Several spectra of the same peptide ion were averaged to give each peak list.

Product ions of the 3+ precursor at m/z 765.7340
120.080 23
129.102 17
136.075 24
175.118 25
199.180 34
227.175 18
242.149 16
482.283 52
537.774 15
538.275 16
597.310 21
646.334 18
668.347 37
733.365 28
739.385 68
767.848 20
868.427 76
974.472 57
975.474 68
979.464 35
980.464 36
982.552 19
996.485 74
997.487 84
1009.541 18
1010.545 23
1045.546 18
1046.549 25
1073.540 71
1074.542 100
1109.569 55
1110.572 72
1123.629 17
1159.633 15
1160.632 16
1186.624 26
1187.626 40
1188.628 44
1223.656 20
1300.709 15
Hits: {"RTM[+15.9949]IQSPSGVILQEAADVHAR": "confident, 99%"}
Protein match: Desmoplakin (DSP, P15924)
Protein positions: 982-1002
Organism: Homo sapiens
Marked peaks:
120.080 23 ?
129.102 17 ?
136.075 24 ?
175.118 25 y1
199.180 34 int. IL-CO
227.175 18 int. IL
242.149 16 int. IQ
482.283 52 y4
537.774 15 ?
538.275 16 ?
597.310 21 y5
646.334 18 b5
668.347 37 y6
733.365 28 b6
739.385 68 y7
767.848 20 ?
868.427 76 y8
974.472 57 b9
975.474 68 b9 isotope
979.464 35 y9-NH3
980.464 36 y9-NH3 isotope
982.552 19 ?
996.485 74 y9
997.487 84 y9 isotope
1009.541 18 b10-CH4SO
1010.545 23 ?
1045.546 18 a10
1046.549 25 ?
1073.540 71 b10
1074.542 100 ?
1109.569 55 y10
1110.572 72 y10 isotope
1123.629 17 ?
1159.633 15 ?
1160.632 16 ?
1186.624 26 b11
1187.626 40 ?
1188.628 44 ?
1223.656 20 ?
1300.709 15 ?

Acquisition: The sample comes from Homo sapiens. Spectra were acquired by HCD fragmentation.